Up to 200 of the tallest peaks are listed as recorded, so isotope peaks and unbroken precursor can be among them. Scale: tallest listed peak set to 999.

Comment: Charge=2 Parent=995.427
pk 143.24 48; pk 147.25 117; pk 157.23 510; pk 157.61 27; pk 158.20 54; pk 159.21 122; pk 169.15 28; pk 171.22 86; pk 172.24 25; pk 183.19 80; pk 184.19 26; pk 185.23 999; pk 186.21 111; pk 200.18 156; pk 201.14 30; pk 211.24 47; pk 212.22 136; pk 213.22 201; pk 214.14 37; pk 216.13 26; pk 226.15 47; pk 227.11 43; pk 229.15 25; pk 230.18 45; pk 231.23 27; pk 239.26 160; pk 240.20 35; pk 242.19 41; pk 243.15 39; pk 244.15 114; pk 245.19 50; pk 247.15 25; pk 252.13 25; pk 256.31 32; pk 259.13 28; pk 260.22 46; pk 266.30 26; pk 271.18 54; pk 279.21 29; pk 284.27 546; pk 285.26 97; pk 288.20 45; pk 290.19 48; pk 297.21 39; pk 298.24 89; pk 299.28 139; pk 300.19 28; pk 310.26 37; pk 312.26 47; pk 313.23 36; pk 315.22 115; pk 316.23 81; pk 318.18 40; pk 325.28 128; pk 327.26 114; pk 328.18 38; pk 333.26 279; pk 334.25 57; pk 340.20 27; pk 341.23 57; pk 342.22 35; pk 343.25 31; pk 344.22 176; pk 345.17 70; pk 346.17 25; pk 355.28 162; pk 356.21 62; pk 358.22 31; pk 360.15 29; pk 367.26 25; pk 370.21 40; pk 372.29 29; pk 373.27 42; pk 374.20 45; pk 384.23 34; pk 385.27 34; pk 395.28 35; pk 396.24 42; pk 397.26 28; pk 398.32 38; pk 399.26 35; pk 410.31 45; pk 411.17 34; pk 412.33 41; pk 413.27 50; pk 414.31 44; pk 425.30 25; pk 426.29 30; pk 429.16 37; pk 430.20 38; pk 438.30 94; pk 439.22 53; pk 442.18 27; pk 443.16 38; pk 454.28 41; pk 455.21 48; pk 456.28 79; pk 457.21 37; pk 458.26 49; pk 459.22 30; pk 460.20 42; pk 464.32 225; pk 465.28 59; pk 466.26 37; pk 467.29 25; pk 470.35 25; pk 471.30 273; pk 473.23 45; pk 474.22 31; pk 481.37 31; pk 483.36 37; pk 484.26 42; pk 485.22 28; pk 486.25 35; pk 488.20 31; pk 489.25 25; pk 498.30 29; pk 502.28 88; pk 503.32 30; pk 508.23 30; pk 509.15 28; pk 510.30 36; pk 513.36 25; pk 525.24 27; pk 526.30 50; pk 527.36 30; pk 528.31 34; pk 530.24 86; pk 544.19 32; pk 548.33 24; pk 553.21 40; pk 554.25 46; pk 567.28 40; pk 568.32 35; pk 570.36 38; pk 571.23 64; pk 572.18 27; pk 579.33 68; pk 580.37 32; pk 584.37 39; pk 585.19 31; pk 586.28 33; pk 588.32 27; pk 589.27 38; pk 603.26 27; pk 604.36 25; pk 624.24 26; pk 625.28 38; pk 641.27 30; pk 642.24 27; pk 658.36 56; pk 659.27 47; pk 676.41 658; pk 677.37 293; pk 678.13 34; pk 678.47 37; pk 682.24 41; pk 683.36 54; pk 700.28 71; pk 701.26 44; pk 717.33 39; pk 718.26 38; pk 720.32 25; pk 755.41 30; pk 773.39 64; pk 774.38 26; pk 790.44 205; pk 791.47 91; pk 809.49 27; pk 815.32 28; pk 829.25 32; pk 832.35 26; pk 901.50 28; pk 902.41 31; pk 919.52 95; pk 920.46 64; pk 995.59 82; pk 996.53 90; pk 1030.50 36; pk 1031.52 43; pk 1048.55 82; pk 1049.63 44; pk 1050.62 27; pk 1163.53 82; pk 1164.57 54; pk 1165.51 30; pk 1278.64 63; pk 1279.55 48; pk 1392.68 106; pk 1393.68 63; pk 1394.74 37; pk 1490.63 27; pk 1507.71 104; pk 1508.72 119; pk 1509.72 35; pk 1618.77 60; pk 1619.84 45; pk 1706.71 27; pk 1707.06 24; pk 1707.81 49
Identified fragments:
  147.25 y1 +K
  333.26 y2 +W
  464.32 y3 +M
  579.33 y4 +D
  676.41 y5 +P
  790.44 y6 +N
  919.52 y7 +E
  1048.55 y8 +E
  1163.53 y9 +D
  1278.64 y10 +D
  1392.68 y11 +N
  1507.71 y12 +D
  1706.71 y14 +AQ
  185.23 b2 +AL
  284.27 b3 +V
  355.28 b4 +A
  483.36 b5 +Q
  315.22 y2-18
  658.36 y5-18
  773.39 y6-17
  901.50 y7-18
  902.41 y7-17
  1030.50 y8-18
  1031.52 y8-17
  1490.63 y12-17
  266.30 b3-18
  809.49 b8-18
  1508.72 b14-18
  157.23 a2
  256.31 a3
  327.26 a4
  570.36 a6
  159.21 imm W
  677.37 y5 isotope
  774.38 y6-17 isotope
  791.47 y6 isotope
  920.46 y7 isotope
  1049.63 y8 isotope
  1164.57 y9 isotope
  1279.55 y10 isotope
What it could be:
1. ALVAQDNDDEENPDMWK	0.99
Modified residues: none
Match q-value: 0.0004
Source protein: Vesicle-associated membrane protein-associated protein B (409934, A0A7M7R435)
Location: 93-109
Termini: one end was not made by the enzyme

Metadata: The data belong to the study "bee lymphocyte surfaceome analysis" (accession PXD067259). Species of origin: Apis mellifera. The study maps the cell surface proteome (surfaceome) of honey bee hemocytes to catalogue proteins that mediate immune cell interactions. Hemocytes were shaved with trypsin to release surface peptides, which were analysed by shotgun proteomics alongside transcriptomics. Experimental condition: material: hemocytes; extract: cell-surface tryptic shaving peptides. Digestion enzyme: trypsin. Instrument and fragmentation method: Orbitrap Exploris 240, HCD. MS2 resolution: low (0.5 m/z tolerance).